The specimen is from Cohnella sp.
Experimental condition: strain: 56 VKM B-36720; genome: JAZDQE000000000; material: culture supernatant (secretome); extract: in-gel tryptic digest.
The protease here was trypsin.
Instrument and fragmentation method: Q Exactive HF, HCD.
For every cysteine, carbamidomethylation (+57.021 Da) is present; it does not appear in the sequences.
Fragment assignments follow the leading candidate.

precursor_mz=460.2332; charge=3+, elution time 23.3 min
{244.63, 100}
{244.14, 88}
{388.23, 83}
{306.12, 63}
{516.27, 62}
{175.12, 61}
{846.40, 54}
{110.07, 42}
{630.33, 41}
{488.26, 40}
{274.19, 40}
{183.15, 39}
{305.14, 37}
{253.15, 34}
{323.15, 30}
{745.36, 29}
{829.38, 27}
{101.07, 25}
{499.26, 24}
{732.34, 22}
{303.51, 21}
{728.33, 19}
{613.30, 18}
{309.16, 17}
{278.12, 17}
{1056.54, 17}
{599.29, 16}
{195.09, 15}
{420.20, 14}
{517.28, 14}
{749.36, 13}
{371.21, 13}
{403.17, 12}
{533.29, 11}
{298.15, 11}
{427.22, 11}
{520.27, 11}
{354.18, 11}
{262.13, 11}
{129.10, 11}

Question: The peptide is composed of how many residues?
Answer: 12 residues long.

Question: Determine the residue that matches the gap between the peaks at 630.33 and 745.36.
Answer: A gap of 115.03 fits aspartate (D), residue mass 115.03.

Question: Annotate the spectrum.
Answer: 175.12 [y1 +R]; 274.19 [y2 +V]; 388.23 [y3 +N]; 630.33 [y5 +NQ]; 745.36 [y6 +D]; 846.40 [y7 +T]; 1056.54 [y9 +PI]; 323.15 [b3 +QGH]; 420.20 [b4 +P]; 533.29 [b5 +I]; 749.36 [b7 +TD]; 371.21 [y3-NH3]; 499.26 [y4-NH3]; 613.30 [y5-NH3]; 728.33 [y6-NH3]; 829.38 [y7-NH3]; 520.27 [y9-NH3²⁺]; 305.14 [b3-H2O]; 306.12 [b3-NH3]; 403.17 [b4-NH3]; 309.16 [b6-NH3²⁺]; 732.34 [b7-NH3]; 101.07 [a1]; 195.09 [int. GH]; 427.22 [int. PITD]; 110.07 [immonium H]

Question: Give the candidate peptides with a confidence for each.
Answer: QGHPITDNQNVR
Confidence: 99%

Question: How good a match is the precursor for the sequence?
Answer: Error in ppm: +2.1 (calculated m/z 460.2323).

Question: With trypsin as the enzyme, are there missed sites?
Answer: Count: 0.

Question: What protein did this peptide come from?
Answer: Catalase (KB449_27805, A0ABT6TPJ9, Cohnella hashimotonis), residues 25 to 36.

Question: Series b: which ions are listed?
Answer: b3, b4, b5 and b7.